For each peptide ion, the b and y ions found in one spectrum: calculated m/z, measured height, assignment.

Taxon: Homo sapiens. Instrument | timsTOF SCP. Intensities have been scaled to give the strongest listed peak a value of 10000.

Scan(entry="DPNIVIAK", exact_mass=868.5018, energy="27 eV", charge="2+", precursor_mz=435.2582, peaks=[(218.150,4546,"y2"),(327.130,10000,"b3"),(331.234,8320,"y3"),(430.302,8999,"y4"),(440.214,3591,"b4"),(539.282,3909,"b5"),(543.386,2727,"y5"),(657.429,7456,"y6"),(754.482,3137,"y7")])

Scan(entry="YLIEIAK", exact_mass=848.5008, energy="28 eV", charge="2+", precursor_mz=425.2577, peaks=[(277.155,9058,"b2"),(331.234,6836,"y3"),(390.239,7095,"b3"),(460.277,10000,"y4"),(573.361,7520,"y5"),(686.445,7266,"y6")])

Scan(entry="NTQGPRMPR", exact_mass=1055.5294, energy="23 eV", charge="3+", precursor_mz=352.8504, peaks=[(272.172,3408,"y2"),(327.670,3408,"b6(2+)"),(328.687,9556,"y5(2+)"),(357.197,9927,"y6(2+)"),(403.212,6372,"y3"),(421.227,7334,"y7(2+)"),(471.751,4592,"y8(2+)"),(713.388,10000,"y6")])

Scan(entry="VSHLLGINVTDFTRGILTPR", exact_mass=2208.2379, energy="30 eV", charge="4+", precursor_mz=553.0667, peaks=[(406.759,10000,"y7(2+)"),(437.251,4294,"b4"),(486.303,5029,"y4"),(530.817,8833,"y9(2+)"),(588.330,6748,"y10(2+)"),(607.356,7729,"b6"),(638.854,7729,"y11(2+)"),(656.409,6318,"y6"),(688.388,3865,"y12(2+)"),(720.440,4724,"b7"),(834.483,2883,"b8"),(933.552,3987,"b9")])

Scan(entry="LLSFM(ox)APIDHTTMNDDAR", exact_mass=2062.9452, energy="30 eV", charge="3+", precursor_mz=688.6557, peaks=[(227.175,6577,"b2"),(246.156,6025,"y2"),(314.207,7261,"b3"),(361.183,5205,"y3"),(530.727,5547,"y9(2+)"),(571.289,6509,"b10(2+)"),(588.241,3630,"y10(2+)"),(590.253,5889,"y5"),(608.311,4590,"b5"),(644.783,7261,"y11(2+)"),(679.348,6782,"b6"),(693.309,10000,"y12(2+)"),(721.293,6919,"y6"),(728.828,7124,"y13(2+)"),(802.346,1644,"y14(2+)"),(875.880,6509,"y15(2+)"),(919.396,9248,"y16(2+)"),(923.389,2944,"y8"),(975.938,7056,"y17(2+)"),(1060.448,4658,"y9")])

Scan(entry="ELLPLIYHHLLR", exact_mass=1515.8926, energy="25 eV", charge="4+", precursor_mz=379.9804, peaks=[(243.134,1562,"b2"),(338.206,7134,"y5(2+)"),(401.287,5366,"y3"),(419.738,8804,"y6(2+)"),(453.271,1302,"b4"),(476.280,6094,"y7(2+)"),(532.822,4688,"y8(2+)"),(538.346,5103,"y4"),(675.405,10000,"y5"),(838.468,2864,"y6"),(951.552,3958,"y7")])

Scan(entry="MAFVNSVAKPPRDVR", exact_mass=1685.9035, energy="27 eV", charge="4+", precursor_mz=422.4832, peaks=[(274.187,8540,"y2"),(350.153,7310,"b3"),(370.214,10000,"y6(2+)"),(434.262,7847,"y7(2+)"),(449.222,9692,"b4"),(469.780,8848,"y8(2+)"),(519.314,1846,"y9(2+)"),(562.830,692,"y10(2+)"),(619.852,8770,"y11(2+)"),(669.386,2076,"y12(2+)"),(739.421,3076,"y6"),(938.553,6230,"y8"),(1045.550,692,"b10")])

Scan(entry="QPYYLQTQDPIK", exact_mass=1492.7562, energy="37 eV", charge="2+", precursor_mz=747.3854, peaks=[(357.250,10000,"y3"),(472.277,6309,"y4"),(600.335,8828,"y5"),(701.383,7295,"y6"),(829.441,7388,"y7"),(942.525,4414,"y8"),(1105.589,2883,"y9")])

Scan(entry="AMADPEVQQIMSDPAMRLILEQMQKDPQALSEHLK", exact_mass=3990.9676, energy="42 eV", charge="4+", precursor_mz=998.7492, peaks=[(389.149,10000,"b4"),(397.256,9517,"y3"),(486.202,4597,"b5"),(511.785,7095,"y9(2+)"),(526.298,5000,"y4"),(615.244,4033,"b6"),(714.313,6450,"b7"),(726.414,4597,"y6"),(762.896,7500,"y13(2+)"),(925.510,4839,"y8"),(970.430,1693,"b9"),(1022.563,3708,"y9"),(1083.514,3064,"b10"),(1288.688,5000,"y22(2+)")])